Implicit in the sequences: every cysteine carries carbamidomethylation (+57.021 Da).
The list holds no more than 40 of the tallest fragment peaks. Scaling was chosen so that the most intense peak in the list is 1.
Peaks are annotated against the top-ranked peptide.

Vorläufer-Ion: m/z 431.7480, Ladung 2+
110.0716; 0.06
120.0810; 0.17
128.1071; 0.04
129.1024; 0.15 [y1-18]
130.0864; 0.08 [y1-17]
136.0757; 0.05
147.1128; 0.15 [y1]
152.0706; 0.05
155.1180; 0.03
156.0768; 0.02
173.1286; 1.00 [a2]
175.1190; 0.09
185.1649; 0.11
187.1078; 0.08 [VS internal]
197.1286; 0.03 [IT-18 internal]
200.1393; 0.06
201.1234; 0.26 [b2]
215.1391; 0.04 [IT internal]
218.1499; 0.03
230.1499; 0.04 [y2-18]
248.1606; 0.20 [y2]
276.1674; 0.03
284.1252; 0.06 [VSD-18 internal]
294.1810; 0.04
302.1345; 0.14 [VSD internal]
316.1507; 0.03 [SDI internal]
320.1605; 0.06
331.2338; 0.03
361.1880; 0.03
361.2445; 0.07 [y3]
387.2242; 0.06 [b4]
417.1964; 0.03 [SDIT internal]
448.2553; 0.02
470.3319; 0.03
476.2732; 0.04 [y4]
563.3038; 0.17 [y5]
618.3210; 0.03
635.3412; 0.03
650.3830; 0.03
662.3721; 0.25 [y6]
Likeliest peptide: SLVSDITK
Est. probability: 0.99
Alternative assignments: none in contention
Monoisotopic mass: 861.4807 Da
Error: +0.8 ppm
Explained intensity: 74%
Bond coverage: 6 of 7
Neutral mass: 861.481 Da
Order not shown by the fragments: S1-L2

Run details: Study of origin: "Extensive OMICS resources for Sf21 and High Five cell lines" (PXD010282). The study's record names Spodoptera frugiperda and Trichoplusia ni. Sample conditions: strain: Sf21; material: cells; extract: tryptic peptides, high pH reversed-phase prefractionated; method: MaxQuant Andromeda peak list, HCD FTMS. The proteins were cleaved with trypsin. Note that fragments of known charge are reported as if singly charged.